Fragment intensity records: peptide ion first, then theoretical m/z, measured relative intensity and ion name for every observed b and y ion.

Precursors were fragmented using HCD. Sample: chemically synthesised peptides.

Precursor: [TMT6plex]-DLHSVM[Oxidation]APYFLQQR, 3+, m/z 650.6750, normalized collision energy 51
(345.197, 100) [b1]
(458.281, 87) [b2]
(298.174, 31) [b3^2+]
(341.690, 21) [b4^2+]
(175.119, 17) [y1]
(595.340, 13) [b3]
(346.198, 11) [y5^2+]
(682.372, 6) [b4]
(691.389, 5) [y5]
(303.178, 4) [y2]
(544.320, 4) [y4]
(854.452, 3) [y6]
(951.505, 3) [y7]
(431.236, 2) [y3]
(464.742, 2) [b6^2+]
(391.224, 1) [b5^2+]
(1022.542, 1) [y8]

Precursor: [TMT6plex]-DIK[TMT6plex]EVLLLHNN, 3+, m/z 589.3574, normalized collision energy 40
(578.871, 100) [b6^2+]
(635.413, 83) [b7^2+]
(522.329, 52) [b5^2+]
(472.794, 28) [b4^2+]
(691.955, 18) [b8^2+]
(384.163, 7) [y3]
(247.104, 6) [y2]
(345.197, 4) [b1]
(133.061, 3) [y1]
(408.273, 3) [b3^2+]
(1156.734, 3) [b6]
(458.281, 2) [b2]
(1043.650, 2) [b5]
(1269.818, 2) [b7]
(944.582, 1) [b4]

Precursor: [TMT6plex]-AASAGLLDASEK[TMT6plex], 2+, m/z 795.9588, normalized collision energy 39
(663.387, 100) [y4]
(301.207, 99) [b1]
(376.276, 84) [y1]
(459.276, 76) [b3]
(587.335, 70) [b5]
(372.244, 69) [b2]
(928.530, 66) [b8]
(700.419, 53) [b6]
(530.314, 43) [b4]
(592.350, 36) [y3]
(778.414, 35) [y5]
(891.498, 25) [y6]
(505.318, 24) [y2]
(813.503, 21) [b7]
(1061.604, 20) [y8]
(999.567, 11) [b9]
(1132.641, 11) [y9]
(1290.710, 11) [y11]
(1219.673, 9) [y10]
(1086.599, 7) [b10]
(1004.583, 6) [y7]
(1215.642, 6) [b11]

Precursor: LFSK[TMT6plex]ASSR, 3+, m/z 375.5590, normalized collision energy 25
(432.759, 100) [y6^2+]
(506.293, 44) [y7^2+]
(389.243, 8) [y5^2+]
(420.220, 8) [y4]
(261.160, 5) [b2]
(349.183, 4) [y3]
(175.119, 3) [y1]

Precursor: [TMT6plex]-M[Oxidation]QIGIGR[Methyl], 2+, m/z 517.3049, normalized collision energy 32
(189.135, 100) [y1]
(657.404, 68) [y6]
(416.262, 45) [y4]
(788.454, 45) [b5]
(845.475, 45) [b6]
(529.346, 40) [y5]
(377.206, 37) [b1]
(675.370, 34) [b4]
(618.348, 32) [b3]
(505.264, 24) [b2]
(246.156, 14) [y2]
(359.240, 6) [y3]

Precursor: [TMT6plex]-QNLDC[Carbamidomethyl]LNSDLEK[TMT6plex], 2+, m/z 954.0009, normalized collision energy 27
(700.383, 100) [b4]
(618.402, 99) [y3]
(376.276, 88) [y1]
(358.229, 54) [b1]
(1207.619, 34) [y8]
(585.356, 32) [b3]
(472.272, 28) [b2]
(1289.599, 28) [b9]
(505.318, 26) [y2]
(934.504, 24) [y6]
(820.461, 16) [y5]
(973.497, 14) [b6]
(860.413, 13) [b5]
(1322.646, 12) [y9]
(1549.773, 10) [y11]
(733.429, 9) [y4]
(1087.540, 9) [b7]
(1047.588, 6) [y7]
(1402.683, 4) [b10]
(1435.730, 4) [y10]
(1174.572, 3) [b8]

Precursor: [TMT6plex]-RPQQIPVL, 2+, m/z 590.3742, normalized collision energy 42
(370.224, 100) [b4^2+]
(475.293, 53) [b6^2+]
(426.766, 40) [b5^2+]
(739.441, 40) [b4]
(386.271, 21) [b1]
(328.223, 18) [y3]
(852.525, 15) [b5]
(231.170, 13) [y2]
(611.383, 12) [b3]
(524.827, 8) [b7^2+]
(483.324, 7) [b2]
(132.102, 3) [y1]
(441.307, 2) [y4]
(697.424, 2) [y6]
(569.366, 1) [y5]

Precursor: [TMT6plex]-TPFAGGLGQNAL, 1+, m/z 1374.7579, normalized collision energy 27
(331.218, 100) [b1]
(646.376, 96) [b4]
(1044.547, 82) [y11]
(873.503, 65) [b7]
(575.339, 55) [b3]
(703.398, 44) [b5]
(760.419, 37) [b6]
(1058.583, 29) [b9]
(729.389, 22) [y8]
(930.525, 21) [b8]
(1172.626, 18) [b10]
(1243.663, 14) [b11]
(800.426, 10) [y9]

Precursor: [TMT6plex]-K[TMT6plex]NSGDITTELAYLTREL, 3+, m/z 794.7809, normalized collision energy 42
(480.779, 100) [b5^2+]
(702.890, 24) [b9^2+]
(865.478, 14) [y7]
(587.845, 13) [b7^2+]
(537.321, 11) [b6^2+]
(794.441, 8) [y6]
(960.551, 8) [b5]
(978.562, 8) [y8]
(518.293, 6) [y4]
(638.369, 6) [b8^2+]
(759.432, 6) [b10^2+]
(631.377, 5) [y5]
(794.951, 5) [b11^2+]
(1208.652, 5) [y10]
(1309.700, 5) [y11]
(351.239, 4) [b2^2+]
(1107.604, 4) [y9]
(423.266, 3) [b4^2+]
(587.428, 3) [b1]
(294.218, 2) [b1^2+]
(394.755, 2) [b3^2+]
(417.246, 2) [y3]
(1073.635, 2) [b6]
(1422.784, 2) [y12]
(132.102, 1) [y1]

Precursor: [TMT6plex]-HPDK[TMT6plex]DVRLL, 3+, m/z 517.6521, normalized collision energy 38
(526.300, 100) [b5^2+]
(500.355, 85) [y4]
(592.864, 44) [y8^2+]
(367.229, 35) [b1]
(486.824, 17) [y6^2+]
(579.309, 11) [b3]
(575.835, 6) [b6^2+]
(1184.720, 6) [y8]
(132.102, 3) [y1]
(245.186, 3) [y2]
(401.287, 2) [y3]
(468.787, 2) [b4^2+]
(544.337, 2) [y7^2+]
(184.118, 1) [b1^2+]
(290.158, 1) [b3^2+]

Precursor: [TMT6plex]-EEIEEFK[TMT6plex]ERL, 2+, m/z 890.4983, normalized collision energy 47
(488.255, 100) [b2]
(359.213, 69) [b1]
(859.425, 31) [b5]
(730.382, 28) [b4]
(288.203, 27) [y2]
(601.339, 24) [b3]
(921.572, 12) [y5]
(1006.493, 11) [b6]
(1179.657, 10) [y7]
(1050.615, 8) [y6]
(417.246, 6) [y3]
(1492.794, 6) [b8]
(1292.741, 5) [y8]
(774.503, 4) [y4]